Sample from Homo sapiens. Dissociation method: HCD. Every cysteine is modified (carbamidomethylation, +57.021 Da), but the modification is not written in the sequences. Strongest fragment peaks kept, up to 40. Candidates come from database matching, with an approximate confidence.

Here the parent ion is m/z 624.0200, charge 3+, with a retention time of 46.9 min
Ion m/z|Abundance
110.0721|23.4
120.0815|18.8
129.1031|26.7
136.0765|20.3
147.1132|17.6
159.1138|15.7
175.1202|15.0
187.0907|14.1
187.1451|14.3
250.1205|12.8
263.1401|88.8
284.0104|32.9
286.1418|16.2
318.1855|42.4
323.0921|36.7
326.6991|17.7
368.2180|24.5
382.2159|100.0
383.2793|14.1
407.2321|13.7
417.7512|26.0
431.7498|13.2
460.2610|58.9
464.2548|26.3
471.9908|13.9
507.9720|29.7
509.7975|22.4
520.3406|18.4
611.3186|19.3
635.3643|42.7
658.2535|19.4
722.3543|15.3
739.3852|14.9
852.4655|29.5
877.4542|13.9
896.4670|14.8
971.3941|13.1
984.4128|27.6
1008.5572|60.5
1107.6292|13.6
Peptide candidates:
1) RLLHDQVGVIQFGPYK [0.99]
Chemical formula: C87H136N24O22 | From protein: Coatomer subunit alpha (COPA, P53621) | Protein's organism: Homo sapiens | Measured neutral mass: 1869.038 Da
Peak assignments:
110.0721	H immonium
120.0815	F immonium
129.1031	y1-18
136.0765	Y immonium
147.1132	y1
318.1855	b5^2
382.2159	b6^2
383.2793	b3
407.2321	y3
431.7498	b7^2
460.2610	b8^2
464.2548	y4
509.7975	b9^2
520.3406	b4
611.3186	y5
635.3643	b5
722.3543	y6-17
739.3852	y6
852.4655	y7
1008.5572	y9
1107.6292	y10